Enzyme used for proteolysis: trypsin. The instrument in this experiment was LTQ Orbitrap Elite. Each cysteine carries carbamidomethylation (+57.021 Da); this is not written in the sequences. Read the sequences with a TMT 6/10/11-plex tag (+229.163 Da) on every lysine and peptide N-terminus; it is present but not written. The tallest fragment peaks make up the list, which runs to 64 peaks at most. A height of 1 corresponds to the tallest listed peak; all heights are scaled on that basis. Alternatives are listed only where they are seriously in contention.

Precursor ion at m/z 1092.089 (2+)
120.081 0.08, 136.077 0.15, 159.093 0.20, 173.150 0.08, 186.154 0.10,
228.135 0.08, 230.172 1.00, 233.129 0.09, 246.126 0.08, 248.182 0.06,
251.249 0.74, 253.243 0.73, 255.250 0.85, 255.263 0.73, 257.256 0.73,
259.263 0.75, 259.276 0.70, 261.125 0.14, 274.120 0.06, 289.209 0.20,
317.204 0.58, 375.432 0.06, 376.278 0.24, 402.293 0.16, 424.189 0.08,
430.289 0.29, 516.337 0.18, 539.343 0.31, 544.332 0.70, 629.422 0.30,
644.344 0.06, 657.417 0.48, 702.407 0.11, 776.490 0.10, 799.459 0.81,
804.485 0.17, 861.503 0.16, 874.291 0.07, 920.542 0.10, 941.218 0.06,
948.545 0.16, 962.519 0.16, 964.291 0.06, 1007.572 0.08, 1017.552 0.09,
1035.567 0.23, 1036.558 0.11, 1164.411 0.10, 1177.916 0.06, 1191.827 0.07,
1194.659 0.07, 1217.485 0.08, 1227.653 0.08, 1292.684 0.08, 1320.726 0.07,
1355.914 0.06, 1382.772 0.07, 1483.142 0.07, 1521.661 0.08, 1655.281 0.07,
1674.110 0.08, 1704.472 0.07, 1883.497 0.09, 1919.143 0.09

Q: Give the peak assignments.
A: imm F at 120.081, imm Y at 136.077, imm W at 159.093, tag ion at 230.172, a1 at 289.209, b1 at 317.204, y1 at 376.278, a2 at 402.293, int. YPY at 424.189, b2 at 430.289, a3 at 516.337, y2 at 539.343, b3 at 544.332, a4 at 629.422, b4 at 657.417, y3 at 702.407, a5 at 776.490, y4 at 799.459, b5 at 804.485, b6 at 861.503, a7 at 920.542, b7 at 948.545, y5 at 962.519, a8 at 1007.572, b8 at 1035.567

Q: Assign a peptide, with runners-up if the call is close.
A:
1) SLNLFGSSWYPYYK (0.99)

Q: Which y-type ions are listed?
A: y1, y2, y3, y4 and y5.

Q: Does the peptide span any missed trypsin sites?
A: None.

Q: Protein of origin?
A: V-type proton ATPase subunit a (MGAL_10B027985, A0A8B6DAR5), residues 472 to 485.

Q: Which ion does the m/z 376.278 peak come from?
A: You are looking at y1 at m/z 376.278, which corresponds to the last residue (K), charge 1+.